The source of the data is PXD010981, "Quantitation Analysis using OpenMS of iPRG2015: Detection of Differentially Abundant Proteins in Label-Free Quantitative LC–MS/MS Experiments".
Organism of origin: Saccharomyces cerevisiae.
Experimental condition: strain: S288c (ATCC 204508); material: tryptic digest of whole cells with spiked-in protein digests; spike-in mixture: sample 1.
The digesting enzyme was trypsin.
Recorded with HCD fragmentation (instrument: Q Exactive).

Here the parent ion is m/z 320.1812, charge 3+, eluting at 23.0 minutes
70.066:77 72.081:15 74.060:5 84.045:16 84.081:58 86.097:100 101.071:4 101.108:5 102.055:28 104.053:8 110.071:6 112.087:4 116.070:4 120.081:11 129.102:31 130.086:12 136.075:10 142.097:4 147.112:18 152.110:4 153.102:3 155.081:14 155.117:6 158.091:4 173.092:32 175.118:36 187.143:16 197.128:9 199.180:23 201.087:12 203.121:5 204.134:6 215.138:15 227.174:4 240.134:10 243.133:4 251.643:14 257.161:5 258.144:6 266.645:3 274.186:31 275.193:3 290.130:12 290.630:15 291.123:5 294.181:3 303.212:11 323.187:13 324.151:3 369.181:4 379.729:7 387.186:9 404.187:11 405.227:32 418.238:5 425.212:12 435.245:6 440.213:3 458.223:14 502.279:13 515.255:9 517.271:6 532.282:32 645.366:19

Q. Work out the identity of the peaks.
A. 147.112 = y1, 74.060 = y1 2+, 303.212 = y2, 152.110 = y2 2+, 418.238 = y3, 532.282 = y4, 266.645 = y4 2+, 645.366 = y5, 323.187 = y5 2+, 379.729 = y6 2+, 201.087 = b2, 129.102 = y1-H2O, 130.086 = y1-NH3, 515.255 = y4-NH3, 435.245 = y7-H2O 2+, 173.092 = a2, 84.045 = immonium E-H2O, 84.081 = immonium K-NH3, 86.097 = immonium L/I, 101.108 = immonium K, 102.055 = immonium E, 112.087 = immonium R-NH3

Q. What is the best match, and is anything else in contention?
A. AELLNDRK [99%]